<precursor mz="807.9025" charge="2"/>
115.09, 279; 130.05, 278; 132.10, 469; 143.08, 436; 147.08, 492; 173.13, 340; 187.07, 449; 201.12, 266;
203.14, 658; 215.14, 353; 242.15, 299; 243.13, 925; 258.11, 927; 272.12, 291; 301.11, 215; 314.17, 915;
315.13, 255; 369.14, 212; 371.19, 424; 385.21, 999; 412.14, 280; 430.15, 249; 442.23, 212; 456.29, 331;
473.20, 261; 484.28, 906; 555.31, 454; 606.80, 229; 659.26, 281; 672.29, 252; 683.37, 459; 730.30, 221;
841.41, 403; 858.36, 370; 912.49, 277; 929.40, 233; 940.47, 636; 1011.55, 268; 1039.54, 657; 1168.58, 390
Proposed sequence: LEAAVAQSEQQGEAAL - almost certain
Mods: none | Intensity explained: 52% | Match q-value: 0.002 | Measured neutral mass: 1613.790 Da | Cleavage: one end was not made by the enzyme | Residues whose order the peaks leave open: L1-E2, S8-A14
Marked peaks:
  132.10 y1
  203.14 y2
  215.14 a2
  242.15 int(AAV)
  243.13 b2
  258.11 int(GEA)
  272.12 int(EAA)
  314.17 b3
  315.13 int(QGE)
  371.19 int(EAAV)
  385.21 b4
  442.23 y5-18
  473.20 int(QSEQ)
  484.28 b5
  555.31 b6
  683.37 b7

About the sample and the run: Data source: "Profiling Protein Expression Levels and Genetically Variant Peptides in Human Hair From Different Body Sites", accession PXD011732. The origin of the sample is Homo sapiens. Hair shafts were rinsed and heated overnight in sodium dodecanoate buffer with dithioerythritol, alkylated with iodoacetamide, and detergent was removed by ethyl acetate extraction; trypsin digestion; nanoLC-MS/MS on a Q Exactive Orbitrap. The peptides come from proteins digested with trypsin. Precursors were fragmented using HCD; instrument: Q Exactive.